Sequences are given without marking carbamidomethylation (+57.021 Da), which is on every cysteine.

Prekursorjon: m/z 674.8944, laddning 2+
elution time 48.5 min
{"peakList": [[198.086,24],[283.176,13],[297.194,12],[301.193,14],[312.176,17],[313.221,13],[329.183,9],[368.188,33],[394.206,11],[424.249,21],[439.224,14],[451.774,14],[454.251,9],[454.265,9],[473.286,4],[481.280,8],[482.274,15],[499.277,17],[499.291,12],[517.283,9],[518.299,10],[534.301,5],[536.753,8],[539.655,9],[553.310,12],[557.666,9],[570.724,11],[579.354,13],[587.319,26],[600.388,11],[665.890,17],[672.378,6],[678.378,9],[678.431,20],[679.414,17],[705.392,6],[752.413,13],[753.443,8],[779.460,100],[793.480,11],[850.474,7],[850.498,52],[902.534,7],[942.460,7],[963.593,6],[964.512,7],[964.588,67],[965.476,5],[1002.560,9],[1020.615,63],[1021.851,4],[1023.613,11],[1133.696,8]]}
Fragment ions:
579.354 → y5
678.431 → y6
779.460 → y7
850.498 → y8
963.593 → y9
1020.615 → y10
1133.696 → y11
329.183 → b4
499.291 → b6
198.086 → b3-H2O
481.280 → b6-H2O
665.890 → precursor-H2O²⁺
Proposed sequence: GTGLGLATVYGIVK (secure)
Calculated monoisotopic mass: 1347.7762 Da; Protein: histidine kinase (cckA, A0A0H3C8Q4)

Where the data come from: Source organism: Caulobacter vibrioides NA1000. Recorded for this sample: strain: NA1000; medium: PYE. Digestion protease: trypsin. The data come from timsTOF Pro.